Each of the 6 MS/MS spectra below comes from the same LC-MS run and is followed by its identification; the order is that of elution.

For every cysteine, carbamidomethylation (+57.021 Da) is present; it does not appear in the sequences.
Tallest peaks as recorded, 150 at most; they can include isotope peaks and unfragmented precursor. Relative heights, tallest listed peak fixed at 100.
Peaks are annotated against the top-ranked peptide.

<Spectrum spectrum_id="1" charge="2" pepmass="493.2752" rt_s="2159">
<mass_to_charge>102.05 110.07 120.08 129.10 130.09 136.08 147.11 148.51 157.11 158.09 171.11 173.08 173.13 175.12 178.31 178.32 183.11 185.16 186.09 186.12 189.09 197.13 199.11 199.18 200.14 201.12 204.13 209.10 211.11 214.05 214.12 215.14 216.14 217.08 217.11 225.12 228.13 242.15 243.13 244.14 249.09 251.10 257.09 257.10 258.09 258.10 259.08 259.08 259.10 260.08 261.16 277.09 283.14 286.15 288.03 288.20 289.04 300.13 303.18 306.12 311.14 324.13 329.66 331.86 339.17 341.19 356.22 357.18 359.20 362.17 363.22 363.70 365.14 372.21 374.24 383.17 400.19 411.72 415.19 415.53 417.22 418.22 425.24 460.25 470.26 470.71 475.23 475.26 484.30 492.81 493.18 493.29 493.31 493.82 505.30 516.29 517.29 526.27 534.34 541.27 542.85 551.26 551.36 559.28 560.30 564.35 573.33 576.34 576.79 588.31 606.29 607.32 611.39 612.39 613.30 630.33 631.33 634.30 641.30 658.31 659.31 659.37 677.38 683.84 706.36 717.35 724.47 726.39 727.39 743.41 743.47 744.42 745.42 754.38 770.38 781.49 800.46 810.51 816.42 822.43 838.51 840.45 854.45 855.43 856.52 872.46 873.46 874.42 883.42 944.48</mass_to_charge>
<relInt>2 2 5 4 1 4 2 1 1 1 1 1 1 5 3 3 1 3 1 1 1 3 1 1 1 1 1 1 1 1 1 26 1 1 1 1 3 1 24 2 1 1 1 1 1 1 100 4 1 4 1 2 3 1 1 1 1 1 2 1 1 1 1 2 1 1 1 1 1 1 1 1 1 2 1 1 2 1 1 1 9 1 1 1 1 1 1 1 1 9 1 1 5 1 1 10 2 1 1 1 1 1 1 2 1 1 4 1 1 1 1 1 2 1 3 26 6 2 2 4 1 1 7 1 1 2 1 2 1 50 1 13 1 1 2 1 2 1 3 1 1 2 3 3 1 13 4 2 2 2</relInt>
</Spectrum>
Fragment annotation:
m/z 102.05: imm(E)
m/z 157.11: y1-H2O
m/z 158.09: y1-NH3
m/z 175.12: y1
m/z 186.12: internal-NV-CO
m/z 200.14: internal-LN-CO
m/z 214.12: internal-NV
m/z 215.14: a2
m/z 216.14: a2 M+1
m/z 225.12: b2-H2O
m/z 228.13: internal-LN
m/z 243.13: b2
m/z 244.14: b2 M+1
m/z 286.15: y2-NH3
m/z 303.18: y2
m/z 339.17: internal-ELN-H2O
m/z 356.22: b3
m/z 357.18: internal-ELN
m/z 363.70: y6-NH3²⁺
m/z 372.21: y6²⁺
m/z 400.19: y3-NH3
m/z 417.22: y3
m/z 418.22: y3 M+1
m/z 470.26: b4
m/z 516.29: y4
m/z 517.29: y4 M+1
m/z 613.30: y5-NH3
m/z 630.33: y5
m/z 631.33: y5 M+1
m/z 726.39: y6-NH3
m/z 727.39: y6-NH3 M+1
m/z 743.41: y6
m/z 744.42: y6 M+1
m/z 745.42: y6 M+2
m/z 854.45: y7-H2O
m/z 855.43: y7-NH3
m/z 872.46: y7
m/z 873.46: y7 M+1
Proposed sequence: LELNVNQR (prob. 0.99)
Bonds covered: 7 of 7
Residues the ladder does not order: none
Another precursor seems to contribute: FYTATSGLK (2+, m/z 494.26): y1 147.11, b2 311.14, y5 505.30, y6 576.34, y7 677.38, y8 840.45

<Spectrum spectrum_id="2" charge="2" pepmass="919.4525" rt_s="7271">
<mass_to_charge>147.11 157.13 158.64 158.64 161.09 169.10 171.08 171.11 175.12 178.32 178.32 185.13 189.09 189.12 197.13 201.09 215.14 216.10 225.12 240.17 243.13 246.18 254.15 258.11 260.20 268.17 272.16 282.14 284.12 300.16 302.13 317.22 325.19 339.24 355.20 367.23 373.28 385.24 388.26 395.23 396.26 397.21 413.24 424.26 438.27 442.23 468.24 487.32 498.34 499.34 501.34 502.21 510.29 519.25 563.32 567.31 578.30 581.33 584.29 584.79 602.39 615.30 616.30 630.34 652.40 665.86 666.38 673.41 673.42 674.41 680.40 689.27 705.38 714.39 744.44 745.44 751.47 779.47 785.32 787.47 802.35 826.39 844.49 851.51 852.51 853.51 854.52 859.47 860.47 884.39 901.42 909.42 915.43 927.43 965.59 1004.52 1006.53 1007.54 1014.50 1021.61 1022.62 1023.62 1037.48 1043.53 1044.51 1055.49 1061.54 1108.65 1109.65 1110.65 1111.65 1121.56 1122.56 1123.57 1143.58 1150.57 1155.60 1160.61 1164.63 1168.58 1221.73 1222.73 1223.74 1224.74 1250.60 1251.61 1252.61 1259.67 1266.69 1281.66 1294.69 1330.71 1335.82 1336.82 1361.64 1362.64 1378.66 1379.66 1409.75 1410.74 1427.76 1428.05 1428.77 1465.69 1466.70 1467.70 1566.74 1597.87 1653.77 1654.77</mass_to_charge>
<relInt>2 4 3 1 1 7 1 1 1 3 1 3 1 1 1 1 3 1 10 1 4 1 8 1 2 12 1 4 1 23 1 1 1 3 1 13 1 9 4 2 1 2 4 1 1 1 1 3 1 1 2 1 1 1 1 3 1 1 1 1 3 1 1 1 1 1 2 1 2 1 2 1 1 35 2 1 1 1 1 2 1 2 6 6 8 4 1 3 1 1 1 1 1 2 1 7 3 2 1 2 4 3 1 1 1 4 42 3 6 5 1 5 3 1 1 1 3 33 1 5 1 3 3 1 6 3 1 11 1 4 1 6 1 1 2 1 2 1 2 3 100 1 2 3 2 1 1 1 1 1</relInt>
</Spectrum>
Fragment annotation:
m/z 147.11: y1
m/z 157.13: a2
m/z 185.13: b2
m/z 246.18: y2
m/z 254.15: b3-H2O
m/z 272.16: b3
m/z 317.22: y3
m/z 355.20: b4-H2O
m/z 388.26: y4
m/z 442.23: b5-H2O
m/z 487.32: y5
m/z 673.41: y6
m/z 674.41: y6 M+1
m/z 744.44: y7
m/z 745.44: y7 M+1
m/z 859.47: y8
m/z 860.47: y8 M+1
m/z 1006.53: y9
m/z 1007.54: y9 M+1
m/z 1121.56: y10
m/z 1122.56: y10 M+1
m/z 1123.57: y10 M+2
m/z 1250.60: y11
m/z 1251.61: y11 M+1
m/z 1252.61: y11 M+2
m/z 1361.64: y12-NH3
m/z 1362.64: y12-NH3 M+1
m/z 1378.66: y12
m/z 1379.66: y12 M+1
m/z 1465.69: y13
m/z 1466.70: y13 M+1
m/z 1467.70: y13 M+2
m/z 1566.74: y14
m/z 1653.77: y15
m/z 1654.77: y15 M+1
Proposed sequence: AISTSQEDFDAWVAAVK (prob. 0.90)
Bonds covered: 15 of 16
Residues the ladder does not order: A1-I2
Another precursor seems to contribute: AETEALLSGLPQQPLLR (2+, m/z 918.52): y1 175.12, b2 201.09, b3 302.13, y4 498.34, b5 502.21, b6 615.30, y7 851.51, y9 1021.61, y10 1108.65, y11 1221.73

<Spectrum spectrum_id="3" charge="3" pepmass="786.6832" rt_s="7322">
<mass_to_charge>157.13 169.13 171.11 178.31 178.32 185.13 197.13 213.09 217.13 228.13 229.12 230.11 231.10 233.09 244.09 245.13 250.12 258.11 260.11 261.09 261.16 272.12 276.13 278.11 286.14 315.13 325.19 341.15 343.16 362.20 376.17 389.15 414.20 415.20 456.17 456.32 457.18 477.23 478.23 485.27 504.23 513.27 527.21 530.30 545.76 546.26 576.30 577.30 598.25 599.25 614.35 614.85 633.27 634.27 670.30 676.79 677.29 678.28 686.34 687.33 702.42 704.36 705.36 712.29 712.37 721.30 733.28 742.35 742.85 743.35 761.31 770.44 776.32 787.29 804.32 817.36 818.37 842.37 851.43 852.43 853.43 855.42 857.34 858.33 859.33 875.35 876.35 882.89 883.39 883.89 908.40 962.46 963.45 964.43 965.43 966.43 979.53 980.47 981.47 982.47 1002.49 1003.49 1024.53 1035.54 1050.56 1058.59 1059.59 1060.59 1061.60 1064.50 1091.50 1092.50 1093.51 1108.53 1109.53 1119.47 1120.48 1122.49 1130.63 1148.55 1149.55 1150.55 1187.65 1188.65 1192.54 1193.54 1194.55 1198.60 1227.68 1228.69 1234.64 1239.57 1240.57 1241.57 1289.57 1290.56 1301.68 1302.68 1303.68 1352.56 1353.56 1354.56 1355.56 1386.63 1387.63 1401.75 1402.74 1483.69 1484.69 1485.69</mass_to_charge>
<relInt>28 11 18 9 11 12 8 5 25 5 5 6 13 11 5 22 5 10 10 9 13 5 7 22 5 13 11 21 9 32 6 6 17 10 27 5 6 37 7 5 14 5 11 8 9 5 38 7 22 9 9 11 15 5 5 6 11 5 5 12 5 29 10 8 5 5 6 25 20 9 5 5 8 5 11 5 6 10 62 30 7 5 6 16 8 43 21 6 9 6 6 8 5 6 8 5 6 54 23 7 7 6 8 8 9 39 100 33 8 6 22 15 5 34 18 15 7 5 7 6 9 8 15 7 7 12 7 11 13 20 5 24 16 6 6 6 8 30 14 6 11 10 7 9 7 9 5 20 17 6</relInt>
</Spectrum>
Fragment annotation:
m/z 230.11: y5-H2O²⁺
m/z 250.12: a2
m/z 258.11: internal-DAA
m/z 260.11: b2-H2O
m/z 261.09: b2-NH3
m/z 261.16: y3
m/z 278.11: b2
m/z 315.13: internal-QDA
m/z 341.15: internal-PDQ
m/z 343.16: internal-QVD
m/z 362.20: y4
m/z 376.17: internal-PFM
m/z 389.15: internal-MQE
m/z 456.17: internal-PDQD
m/z 457.18: internal-PDQD M+1
m/z 477.23: y5
m/z 478.23: y5 M+1
m/z 504.23: internal-PFMQ
m/z 527.21: internal-PDQDA
m/z 545.76: y10-H2O²⁺
m/z 546.26: y10-H2O²⁺ M+1
m/z 576.30: y6
m/z 577.30: y6 M+1
m/z 598.25: internal-PDQDAA
m/z 599.25: internal-PDQDAA M+1
m/z 633.27: internal-PFMQE
m/z 634.27: internal-PFMQE M+1
m/z 686.34: y7-H2O
m/z 687.33: y7-NH3
m/z 704.36: y7
m/z 705.36: y7 M+1
m/z 733.28: b6
m/z 742.35: y13²⁺
m/z 742.85: y13²⁺ M+1
m/z 743.35: y13²⁺ M+2
m/z 776.32: a7
m/z 804.32: b7
m/z 851.43: y8
m/z 852.43: y8 M+1
m/z 853.43: y8 M+2
m/z 857.34: b8-H2O
m/z 858.33: b8-NH3
m/z 859.33: b8-NH3 M+1
m/z 875.35: b8
m/z 876.35: b8 M+1
m/z 962.46: y9-H2O
m/z 963.45: y9-H2O M+1
m/z 980.47: y9
m/z 981.47: y9 M+1
m/z 982.47: y9 M+2
m/z 1091.50: y10-NH3
m/z 1092.50: y10-NH3 M+1
m/z 1093.51: y10-NH3 M+2
m/z 1108.53: y10
m/z 1109.53: y10 M+1
m/z 1119.47: b10
m/z 1120.48: b10 M+1
m/z 1239.57: y11
m/z 1240.57: y11 M+1
m/z 1241.57: y11 M+2
m/z 1386.63: y12
m/z 1387.63: y12 M+1
m/z 1483.69: y13
m/z 1484.69: y13 M+1
m/z 1485.69: y13 M+2
Proposed sequence: YNPDQDAAPFMQEFQVDTGGK (prob. 0.99)
Bonds covered: 14 of 20
Residues the ladder does not order: Y1-N2, P3-D6, G19-K21

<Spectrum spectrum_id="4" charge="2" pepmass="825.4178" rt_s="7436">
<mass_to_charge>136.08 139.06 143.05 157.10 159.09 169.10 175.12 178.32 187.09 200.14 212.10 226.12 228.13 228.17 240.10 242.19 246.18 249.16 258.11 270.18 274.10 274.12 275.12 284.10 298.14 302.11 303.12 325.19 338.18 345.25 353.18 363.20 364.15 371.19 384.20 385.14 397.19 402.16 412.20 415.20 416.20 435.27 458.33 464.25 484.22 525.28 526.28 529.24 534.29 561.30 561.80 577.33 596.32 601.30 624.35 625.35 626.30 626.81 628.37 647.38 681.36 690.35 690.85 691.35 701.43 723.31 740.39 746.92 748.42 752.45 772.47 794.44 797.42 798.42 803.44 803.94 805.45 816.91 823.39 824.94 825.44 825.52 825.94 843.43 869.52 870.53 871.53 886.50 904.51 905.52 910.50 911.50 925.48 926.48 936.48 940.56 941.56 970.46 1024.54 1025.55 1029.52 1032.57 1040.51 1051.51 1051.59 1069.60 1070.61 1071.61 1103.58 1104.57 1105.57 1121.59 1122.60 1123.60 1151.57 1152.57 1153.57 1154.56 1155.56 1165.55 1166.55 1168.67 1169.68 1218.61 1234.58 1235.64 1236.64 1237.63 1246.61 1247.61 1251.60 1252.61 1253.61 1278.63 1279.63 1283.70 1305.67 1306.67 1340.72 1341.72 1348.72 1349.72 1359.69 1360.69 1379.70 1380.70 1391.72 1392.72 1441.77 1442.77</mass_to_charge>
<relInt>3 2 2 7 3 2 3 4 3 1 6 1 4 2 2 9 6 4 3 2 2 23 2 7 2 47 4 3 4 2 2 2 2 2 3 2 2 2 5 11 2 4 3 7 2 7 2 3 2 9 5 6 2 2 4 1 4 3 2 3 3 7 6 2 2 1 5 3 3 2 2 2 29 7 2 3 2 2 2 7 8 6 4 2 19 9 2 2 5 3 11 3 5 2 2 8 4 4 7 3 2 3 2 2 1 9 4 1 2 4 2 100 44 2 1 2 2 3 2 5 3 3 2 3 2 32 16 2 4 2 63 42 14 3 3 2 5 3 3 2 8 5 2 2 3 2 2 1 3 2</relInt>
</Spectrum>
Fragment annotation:
m/z 136.08: imm(Y)
m/z 159.09: imm(W)
m/z 175.12: y1
m/z 200.14: internal-LN-CO
m/z 212.10: internal-NP
m/z 228.13: internal-LN
m/z 274.12: a2
m/z 275.12: a2 M+1
m/z 284.10: b2-H2O
m/z 302.11: b2
m/z 303.12: b2 M+1
m/z 325.19: internal-LNP
m/z 363.20: y3
m/z 397.19: b3-H2O
m/z 415.20: b3
m/z 416.20: b3 M+1
m/z 464.25: y4
m/z 529.24: b4
m/z 561.30: y10²⁺
m/z 561.80: y10²⁺ M+1
m/z 577.33: y5
m/z 723.31: b6-NH3
m/z 740.39: y6
m/z 797.42: y7
m/z 798.42: y7 M+1
m/z 816.91: precursor-NH3²⁺
m/z 910.50: y8
m/z 911.50: y8 M+1
m/z 1024.54: y9
m/z 1025.55: y9 M+1
m/z 1103.58: y10-H2O
m/z 1104.57: y10-NH3
m/z 1105.57: y10-NH3 M+1
m/z 1121.59: y10
m/z 1122.60: y10 M+1
m/z 1123.60: y10 M+2
m/z 1218.61: y11-NH3
m/z 1235.64: y11
m/z 1236.64: y11 M+1
m/z 1237.63: y11 M+2
m/z 1348.72: y12
m/z 1349.72: y12 M+1
Proposed sequence: DWLNPNLGYITTSR (prob. 0.99)
Bonds covered: 11 of 13
Residues the ladder does not order: D1-W2, T12-S13
Another precursor seems to contribute: LYKELTGVQTGDVEAPAGWIVKV (3+, m/z 825.12): y2 246.18, y3 345.25, y4 458.33, b4 534.29, b5 647.38, y6 701.43, b6 748.42, y7 772.47, b7 805.45, y8 869.52, b8 904.51, y9 940.56, b9 1032.57, y10 1069.60, y11 1168.67, y12 1283.70, b12 1305.67, y13 1340.72, y14 1441.77

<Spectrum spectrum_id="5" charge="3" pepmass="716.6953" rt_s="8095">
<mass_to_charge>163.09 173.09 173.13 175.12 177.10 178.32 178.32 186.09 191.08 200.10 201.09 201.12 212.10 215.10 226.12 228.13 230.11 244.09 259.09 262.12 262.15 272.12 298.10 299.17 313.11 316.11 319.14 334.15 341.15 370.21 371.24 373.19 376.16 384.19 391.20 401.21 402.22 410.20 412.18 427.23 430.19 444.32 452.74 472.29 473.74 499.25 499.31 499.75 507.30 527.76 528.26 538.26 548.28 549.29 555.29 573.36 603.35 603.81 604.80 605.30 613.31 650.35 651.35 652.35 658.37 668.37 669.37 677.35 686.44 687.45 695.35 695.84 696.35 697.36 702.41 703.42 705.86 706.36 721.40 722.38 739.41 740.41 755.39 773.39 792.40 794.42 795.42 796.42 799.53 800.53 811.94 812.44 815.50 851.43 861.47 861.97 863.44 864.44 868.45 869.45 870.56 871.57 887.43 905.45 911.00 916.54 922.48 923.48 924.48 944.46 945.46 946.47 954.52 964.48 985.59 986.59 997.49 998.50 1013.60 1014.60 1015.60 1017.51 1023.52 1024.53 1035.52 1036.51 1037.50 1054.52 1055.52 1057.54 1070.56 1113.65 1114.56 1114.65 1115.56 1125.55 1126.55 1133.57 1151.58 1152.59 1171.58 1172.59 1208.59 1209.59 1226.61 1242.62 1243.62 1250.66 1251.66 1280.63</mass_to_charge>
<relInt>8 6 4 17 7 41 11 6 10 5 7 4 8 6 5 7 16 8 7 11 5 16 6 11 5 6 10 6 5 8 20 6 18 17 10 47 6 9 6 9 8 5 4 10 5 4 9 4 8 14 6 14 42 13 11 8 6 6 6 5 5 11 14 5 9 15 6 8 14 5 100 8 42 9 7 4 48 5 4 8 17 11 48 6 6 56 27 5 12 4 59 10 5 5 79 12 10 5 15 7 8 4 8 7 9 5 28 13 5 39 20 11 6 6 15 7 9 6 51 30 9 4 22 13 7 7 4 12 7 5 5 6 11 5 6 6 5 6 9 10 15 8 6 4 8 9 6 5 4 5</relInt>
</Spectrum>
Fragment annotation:
m/z 175.12: y1
m/z 186.09: b2
m/z 212.10: internal-GAT-H2O
m/z 230.11: internal-GAT
m/z 298.10: internal-EEG-H2O
m/z 299.17: b3
m/z 316.11: internal-EEG
m/z 370.21: internal-LQQ
m/z 384.19: y3-NH3
m/z 401.21: y3
m/z 402.22: y3 M+1
m/z 410.20: b4-NH3
m/z 427.23: b4
m/z 452.74: y7-H2O²⁺
m/z 538.26: b5-NH3
m/z 548.28: y4
m/z 549.29: y4 M+1
m/z 555.29: b5
m/z 651.35: b6-NH3
m/z 652.35: b6-NH3 M+1
m/z 668.37: b6
m/z 669.37: b6 M+1
m/z 695.35: y5
m/z 696.35: y5 M+1
m/z 697.36: y5 M+2
m/z 721.40: b7-H2O
m/z 722.38: b7-NH3
m/z 739.41: b7
m/z 740.41: b7 M+1
m/z 794.42: y6
m/z 795.42: y6 M+1
m/z 796.42: y6 M+2
m/z 851.43: b8-NH3
m/z 868.45: b8
m/z 869.45: b8 M+1
m/z 905.45: y7-NH3
m/z 922.48: y7
m/z 923.48: y7 M+1
m/z 924.48: y7 M+2
m/z 997.49: b9
m/z 998.50: b9 M+1
m/z 1023.52: y8
m/z 1024.53: y8 M+1
m/z 1054.52: b10
m/z 1055.52: b10 M+1
m/z 1125.55: b11
m/z 1126.55: b11 M+1
m/z 1133.57: y10-H2O
m/z 1151.58: y10
m/z 1152.59: y10 M+1
m/z 1208.59: b12-H2O
m/z 1209.59: b12-H2O M+1
m/z 1226.61: b12
m/z 1280.63: y11
Proposed sequence: QGLQQLAEEGATQVFFPER (prob. 0.99)
Bonds covered: 16 of 18
Residues the ladder does not order: Q1-G2, P17-E18

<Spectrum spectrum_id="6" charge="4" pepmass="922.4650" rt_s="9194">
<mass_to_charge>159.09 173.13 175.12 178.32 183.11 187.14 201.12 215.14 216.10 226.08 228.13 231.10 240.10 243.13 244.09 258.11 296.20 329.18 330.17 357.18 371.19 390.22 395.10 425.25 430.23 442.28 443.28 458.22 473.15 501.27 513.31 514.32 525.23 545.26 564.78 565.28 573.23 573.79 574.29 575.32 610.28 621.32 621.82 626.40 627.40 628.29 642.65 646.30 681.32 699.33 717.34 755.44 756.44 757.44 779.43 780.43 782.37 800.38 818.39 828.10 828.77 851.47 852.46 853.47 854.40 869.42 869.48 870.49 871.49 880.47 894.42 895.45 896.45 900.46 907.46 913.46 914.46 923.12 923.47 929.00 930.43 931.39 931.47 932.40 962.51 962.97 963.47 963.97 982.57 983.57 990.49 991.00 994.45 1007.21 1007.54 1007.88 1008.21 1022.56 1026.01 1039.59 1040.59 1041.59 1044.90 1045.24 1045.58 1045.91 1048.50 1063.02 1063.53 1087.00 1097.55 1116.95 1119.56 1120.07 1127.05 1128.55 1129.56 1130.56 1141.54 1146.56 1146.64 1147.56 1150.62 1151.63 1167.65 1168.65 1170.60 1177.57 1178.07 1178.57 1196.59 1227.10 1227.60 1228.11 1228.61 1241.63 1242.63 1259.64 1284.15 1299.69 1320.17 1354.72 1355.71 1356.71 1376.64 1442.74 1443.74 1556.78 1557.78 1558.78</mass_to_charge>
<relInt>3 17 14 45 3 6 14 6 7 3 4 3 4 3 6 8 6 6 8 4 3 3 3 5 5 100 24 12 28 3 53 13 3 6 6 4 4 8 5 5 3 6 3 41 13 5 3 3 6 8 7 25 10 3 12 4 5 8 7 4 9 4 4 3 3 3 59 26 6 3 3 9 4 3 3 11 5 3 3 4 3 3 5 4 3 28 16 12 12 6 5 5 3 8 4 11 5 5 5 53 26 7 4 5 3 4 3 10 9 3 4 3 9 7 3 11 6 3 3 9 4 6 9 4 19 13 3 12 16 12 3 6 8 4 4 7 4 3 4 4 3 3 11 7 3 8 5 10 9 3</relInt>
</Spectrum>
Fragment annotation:
m/z 173.13: a2
m/z 175.12: y1
m/z 183.11: b2-H2O
m/z 187.14: internal-TI-CO
m/z 201.12: b2
m/z 215.14: internal-TI
m/z 216.10: internal-QS
m/z 228.13: internal-IN
m/z 240.10: internal-EQ-H2O
m/z 243.13: internal-LE
m/z 244.09: internal-QD
m/z 258.11: internal-EQ
m/z 329.18: internal-TIN
m/z 330.17: b3
m/z 357.18: internal-LNE
m/z 371.19: internal-LEQ
m/z 425.25: y4-NH3
m/z 430.23: a4
m/z 442.28: y4
m/z 443.28: y4 M+1
m/z 458.22: b4
m/z 513.31: y5
m/z 514.32: y5 M+1
m/z 545.26: b5
m/z 575.32: y11-H2O²⁺
m/z 626.40: y6
m/z 627.40: y6 M+1
m/z 628.29: b6-H2O
m/z 646.30: b6
m/z 699.33: b7-H2O
m/z 717.34: b7
m/z 755.44: y7
m/z 756.44: y7 M+1
m/z 757.44: y7 M+2
m/z 800.38: b8-H2O
m/z 818.39: b8
m/z 851.47: y8-H2O
m/z 852.46: y8-NH3
m/z 853.47: y8-NH3 M+1
m/z 869.48: y8
m/z 870.49: y8 M+1
m/z 871.49: y8 M+2
m/z 913.46: b9-H2O
m/z 914.46: b9-H2O M+1
m/z 931.47: b9
m/z 982.57: y9
m/z 983.57: y9 M+1
m/z 1022.56: y10-NH3
m/z 1039.59: y10
m/z 1040.59: y10 M+1
m/z 1041.59: y10 M+2
m/z 1128.55: b11-H2O
m/z 1129.56: b11-H2O M+1
m/z 1130.56: b11-H2O M+2
m/z 1146.56: b11
m/z 1147.56: b11 M+1
m/z 1150.62: y11-NH3
m/z 1151.63: y11-NH3 M+1
m/z 1167.65: y11
m/z 1168.65: y11 M+1
m/z 1241.63: b12-H2O
m/z 1242.63: b12-H2O M+1
m/z 1259.64: b12
m/z 1354.72: b13-H2O
m/z 1355.71: y13
m/z 1356.71: y13 M+1
m/z 1442.74: y14
m/z 1443.74: y14 M+1
m/z 1556.78: y15
m/z 1557.78: y15 M+1
m/z 1558.78: y15 M+2
Proposed sequence: SLEQSTATINTLLTNNQDSVNSGMQGLNELAPAVR (prob. 0.99)
Bonds covered: 22 of 34
Residues the ladder does not order: S1-L2, N10-T11, L13-V20, G23-M24, P32-V34

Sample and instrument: Digestion: trypsin. MS/MS fragmentation: HCD.